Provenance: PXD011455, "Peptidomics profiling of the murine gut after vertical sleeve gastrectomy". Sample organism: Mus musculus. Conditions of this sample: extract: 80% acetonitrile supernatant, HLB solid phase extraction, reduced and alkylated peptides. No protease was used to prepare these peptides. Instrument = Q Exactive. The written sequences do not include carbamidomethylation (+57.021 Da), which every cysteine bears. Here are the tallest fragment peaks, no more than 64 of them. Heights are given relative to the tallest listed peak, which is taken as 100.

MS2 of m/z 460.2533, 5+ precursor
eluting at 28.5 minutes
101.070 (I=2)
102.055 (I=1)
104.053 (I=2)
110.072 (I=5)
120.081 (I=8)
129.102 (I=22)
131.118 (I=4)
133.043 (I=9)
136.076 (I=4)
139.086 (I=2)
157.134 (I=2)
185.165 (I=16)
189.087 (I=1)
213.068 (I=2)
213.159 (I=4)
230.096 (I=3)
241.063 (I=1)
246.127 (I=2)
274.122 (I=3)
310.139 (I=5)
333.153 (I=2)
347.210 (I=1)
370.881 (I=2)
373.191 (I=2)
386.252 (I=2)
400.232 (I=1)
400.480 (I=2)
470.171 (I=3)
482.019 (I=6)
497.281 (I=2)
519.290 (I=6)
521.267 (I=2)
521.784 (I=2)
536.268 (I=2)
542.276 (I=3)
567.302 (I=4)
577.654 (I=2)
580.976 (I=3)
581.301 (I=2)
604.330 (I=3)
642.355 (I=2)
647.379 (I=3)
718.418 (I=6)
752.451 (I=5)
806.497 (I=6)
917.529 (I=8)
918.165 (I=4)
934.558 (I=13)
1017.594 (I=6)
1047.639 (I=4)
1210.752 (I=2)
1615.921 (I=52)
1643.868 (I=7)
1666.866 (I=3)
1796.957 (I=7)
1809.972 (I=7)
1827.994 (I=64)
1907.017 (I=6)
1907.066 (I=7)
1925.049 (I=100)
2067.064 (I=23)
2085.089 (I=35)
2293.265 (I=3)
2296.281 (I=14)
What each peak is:
m/z 519.290: y4
m/z 647.379: y5
m/z 718.418: y6
m/z 1615.921: y14
m/z 577.654: y15^3
m/z 1827.994: y16
m/z 1925.049: y17
m/z 642.355: y17^3
m/z 2085.089: y18
m/z 213.159: b2
m/z 373.191: b3
m/z 567.302: b5
m/z 129.102: y1-H2O
m/z 386.252: y3-H2O
m/z 1809.972: y16-H2O
m/z 2067.064: y18-H2O
m/z 185.165: a2
m/z 246.127: internal-LC-CO
m/z 274.122: internal-LC
m/z 310.139: internal-PPD
m/z 400.232: internal-KDR
m/z 470.171: internal-CPPD
m/z 101.070: imm. Q
m/z 102.055: imm. E
m/z 133.043: imm. C(cam)
Top candidate: VLCPPDQREAKTALAKDRTK
Confidence: 0.90
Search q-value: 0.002
Precursor neutral mass: 2296.230 Da
Order not shown by the fragments: V1-L2, Q7-L14, D17-K20